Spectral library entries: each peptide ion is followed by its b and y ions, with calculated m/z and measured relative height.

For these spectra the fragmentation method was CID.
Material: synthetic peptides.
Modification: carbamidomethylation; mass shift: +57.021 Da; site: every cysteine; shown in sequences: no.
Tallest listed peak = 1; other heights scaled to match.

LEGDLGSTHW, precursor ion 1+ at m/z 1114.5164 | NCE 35
'342.156': 0.130 (y2)
'415.182': 0.030 (b4)
'443.204': 0.080 (y3)
'528.266': 0.020 (b5)
'530.236': 0.080 (y4)
'587.257': 0.130 (y5)
'672.320': 0.030 (b7)
'700.341': 0.550 (y6)
'773.368': 0.040 (b8)
'815.368': 0.040 (y7)
'872.390': 0.570 (y8)
'910.427': 1.000 (b9)
'1001.432': 0.060 (y9)

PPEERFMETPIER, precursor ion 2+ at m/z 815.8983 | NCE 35
'304.162': 0.020 (y2)
'324.155': 0.030 (b3)
'453.198': 0.060 (b4)
'514.298': 0.160 (y4)
'559.253': 0.030 (b9^2)
'589.803': 0.350 (y9^2)
'607.779': 0.020 (b10^2)
'609.299': 0.080 (b5)
'615.346': 0.640 (y5)
'654.324': 1.000 (y10^2)
'664.321': 0.030 (b11^2)
'718.846': 0.180 (y11^2)
'728.842': 0.090 (b12^2)
'744.389': 0.070 (y6)
'756.367': 0.030 (b6)
'767.372': 0.310 (y12^2)
'875.429': 0.120 (y7)
'887.408': 0.050 (b7)
'1016.451': 0.610 (b8)
'1022.498': 0.300 (y8)
'1117.498': 0.070 (b9)
'1178.599': 0.030 (y9)
'1307.641': 0.010 (y10)
'1327.635': 0.040 (b11)
'1456.678': 0.320 (b12)

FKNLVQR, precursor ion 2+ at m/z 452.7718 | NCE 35
'175.119': 0.070 (y1)
'276.171': 0.230 (b2)
'303.178': 0.070 (y2)
'379.238': 0.170 (y6^2)
'390.214': 0.080 (b3)
'402.246': 0.160 (y3)
'503.298': 0.030 (b4)
'515.330': 0.190 (y4)
'602.366': 0.030 (b5)
'629.373': 1.000 (y5)
'730.425': 0.020 (b6)
'757.468': 0.010 (y6)

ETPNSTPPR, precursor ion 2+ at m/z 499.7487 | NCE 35
'231.098': 0.020 (b2)
'272.172': 0.100 (y2)
'369.224': 1.000 (y3)
'384.704': 0.800 (y7^2)
'435.227': 0.010 (y8^2)
'470.272': 0.070 (y4)
'557.304': 0.020 (y5)
'630.273': 0.090 (b6)
'768.400': 0.100 (y7)

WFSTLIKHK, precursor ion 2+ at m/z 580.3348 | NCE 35
'263.179': 0.020 (y4^2)
'284.172': 0.190 (y2)
'319.721': 0.020 (y5^2)
'334.155': 0.260 (b2)
'370.245': 0.020 (y6^2)
'412.267': 0.090 (y3)
'413.761': 0.170 (y7^2)
'421.187': 0.130 (b3)
'438.753': 0.040 (b7^2)
'487.295': 0.110 (y8^2)
'507.282': 0.220 (b8^2)
'522.235': 0.200 (b4)
'525.351': 0.280 (y4)
'635.319': 0.140 (b5)
'638.435': 0.100 (y5)
'739.482': 0.200 (y6)
'748.403': 0.160 (b6)
'826.515': 1.000 (y7)
'876.498': 0.150 (b7)
'973.583': 0.080 (y8)
'1013.557': 0.100 (b8)

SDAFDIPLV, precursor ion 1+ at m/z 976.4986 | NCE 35
'328.223': 0.080 (y3)
'421.172': 0.020 (b4)
'441.307': 0.020 (y4)
'536.199': 0.080 (b5)
'649.283': 1.000 (b6)
'703.403': 0.020 (y6)
'746.336': 0.050 (b7)
'774.440': 0.040 (y7)
'859.420': 0.200 (b8)
'889.467': 0.010 (y8)

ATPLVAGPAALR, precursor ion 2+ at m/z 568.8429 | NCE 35
'288.203': 0.010 (y2)
'383.229': 0.020 (b4)
'482.801': 1.000 (y10^2)
'527.330': 0.090 (y5)
'553.334': 0.220 (b6)
'584.352': 0.320 (y6)
'610.356': 0.060 (b7)
'655.389': 0.200 (y7)
'754.457': 0.060 (y8)
'849.483': 0.010 (b10)
'964.594': 0.020 (y10)

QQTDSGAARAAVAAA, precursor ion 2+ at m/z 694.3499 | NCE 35
'232.129': 0.016 (y3)
'257.124': 0.032 (b2)
'473.272': 0.048 (y6)
'493.736': 0.032 (b10^2)
'529.255': 0.065 (b11^2)
'578.789': 0.210 (b12^2)
'614.307': 0.936 (b13^2)
'629.373': 0.081 (y7)
'630.321': 0.032 (y14^2)
'649.826': 1.000 (b14^2)
'700.410': 0.065 (y8)
'759.327': 0.032 (b8)
'771.447': 0.032 (y9)
'828.469': 0.097 (y10)
'915.428': 0.194 (b9)
'986.465': 0.048 (b10)
'1030.528': 0.065 (y12)
'1131.575': 0.129 (y13)
'1156.571': 0.048 (b12)

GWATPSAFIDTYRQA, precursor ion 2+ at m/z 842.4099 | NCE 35
'244.108': 0.030 (b2)
'315.145': 0.050 (b3)
'374.215': 0.070 (y3)
'416.193': 0.180 (b4)
'537.278': 0.060 (y4)
'600.278': 0.030 (b6)
'634.817': 0.380 (y11^2)
'638.326': 0.110 (y5)
'671.315': 0.070 (b7)
'685.341': 0.340 (y12^2)
'720.859': 0.110 (y13^2)
'733.857': 0.050 (b13^2)
'753.353': 0.330 (y6)
'797.886': 0.240 (b14^2)
'813.899': 0.030 (y14^2)
'818.383': 0.060 (b8)
'866.437': 0.180 (y7)
'931.467': 0.090 (b9)
'1013.505': 0.250 (y8)
'1046.494': 0.060 (b10)
'1084.542': 0.080 (y9)
'1147.542': 0.040 (b11)
'1171.574': 0.050 (y10)
'1268.627': 1.000 (y11)
'1310.605': 0.040 (b12)
'1369.675': 0.140 (y12)
'1440.712': 0.040 (y13)
'1466.706': 0.060 (b13)

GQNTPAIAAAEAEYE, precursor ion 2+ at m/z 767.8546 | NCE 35
'300.130': 0.010 (b3)
'311.124': 0.230 (y2)
'401.178': 0.140 (b4)
'440.166': 0.040 (y3)
'498.231': 0.020 (b5)
'511.203': 0.180 (y4)
'569.268': 0.060 (b6)
'640.246': 0.280 (y5)
'682.352': 0.640 (b7)
'711.283': 0.430 (y6)
'753.389': 0.340 (b8)
'782.320': 0.350 (y7)
'824.426': 0.330 (b9)
'853.357': 1.000 (y8)
'895.463': 0.220 (b10)
'966.441': 0.130 (y9)
'1024.506': 0.270 (b11)
'1037.479': 0.020 (y10)
'1095.543': 0.090 (b12)
'1134.531': 0.420 (y11)
'1224.585': 0.310 (b13)
'1235.579': 0.020 (y12)
'1387.649': 0.050 (b14)

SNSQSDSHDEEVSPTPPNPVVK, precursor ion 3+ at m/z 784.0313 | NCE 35
'327.203': 0.020 (y6^2)
'345.250': 0.020 (y3)
'375.729': 0.360 (y7^2)
'417.173': 0.140 (b4)
'422.165': 0.030 (b8^2)
'426.253': 0.050 (y8^2)
'442.302': 0.070 (y4)
'474.779': 0.660 (y9^2)
'479.678': 0.040 (b9^2)
'504.205': 0.010 (b5)
'518.295': 0.310 (y10^2)
'544.200': 0.020 (b10^2)
'556.345': 0.040 (y5)
'567.830': 0.050 (y11^2)
'608.721': 0.110 (b11^2)
'619.232': 0.270 (b6)
'632.351': 0.050 (y12^2)
'653.398': 0.160 (y6)
'658.255': 0.330 (b12^2)
'696.872': 0.040 (y13^2)
'701.771': 0.580 (b13^2)
'706.264': 0.030 (b7)
'750.451': 0.950 (y7)
'754.386': 0.120 (y14^2)
'800.822': 0.320 (b15^2)
'822.915': 0.030 (y15^2)
'843.323': 0.010 (b8)
'849.348': 0.030 (b16^2)
'851.499': 0.160 (y8)
'866.431': 0.050 (y16^2)
'897.874': 0.030 (b17^2)
'923.945': 0.060 (y17^2)
'948.551': 1.000 (y9)
'954.896': 0.050 (b18^2)
'958.350': 0.060 (b9)
'967.461': 0.050 (y18^2)
'1003.422': 0.030 (b19^2)
'1031.490': 0.040 (y19^2)
'1035.583': 0.300 (y10)
'1052.956': 0.020 (b20^2)
'1075.006': 0.050 (y20^2)
'1087.392': 0.030 (b10)
'1102.491': 0.310 (b21^2)
'1134.652': 0.020 (y11)
'1216.435': 0.080 (b11)
'1315.503': 0.280 (b12)
'1402.535': 0.400 (b13)
'1600.636': 0.020 (b15)

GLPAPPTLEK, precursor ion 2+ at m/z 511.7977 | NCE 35
'339.203': 0.020 (b4)
'426.745': 1.000 (y8^2)
'684.393': 0.050 (y6)
'852.483': 0.030 (y8)

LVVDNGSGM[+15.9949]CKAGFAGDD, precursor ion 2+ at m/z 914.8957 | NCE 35
'312.228': 0.030 (b3)
'377.130': 0.230 (y4)
'427.255': 0.020 (b4)
'524.199': 0.170 (y5)
'581.220': 0.480 (y6)
'598.320': 0.040 (b6)
'624.789': 0.040 (b12^2)
'644.750': 0.090 (y13^2)
'652.257': 0.150 (y7)
'653.300': 0.120 (b13^2)
'685.352': 0.140 (b7)
'701.772': 0.040 (y14^2)
'726.834': 0.120 (b14^2)
'742.373': 0.240 (b8)
'759.285': 0.310 (y15^2)
'762.353': 0.460 (b15^2)
'780.352': 0.280 (y8)
'790.863': 0.400 (b16^2)
'808.819': 0.960 (y16^2)
'848.377': 1.000 (b17^2)
'889.408': 0.170 (b9)
'940.383': 0.150 (y9)
'1049.439': 0.100 (b10)
'1087.418': 0.110 (y10)
'1144.440': 0.310 (y11)
'1177.534': 0.250 (b11)
'1231.472': 0.380 (y12)
'1248.571': 0.320 (b12)
'1288.493': 0.270 (y13)
'1305.593': 0.210 (b13)
'1402.536': 0.220 (y14)
'1452.661': 0.620 (b14)
'1517.563': 0.270 (y15)
'1616.632': 0.050 (y16)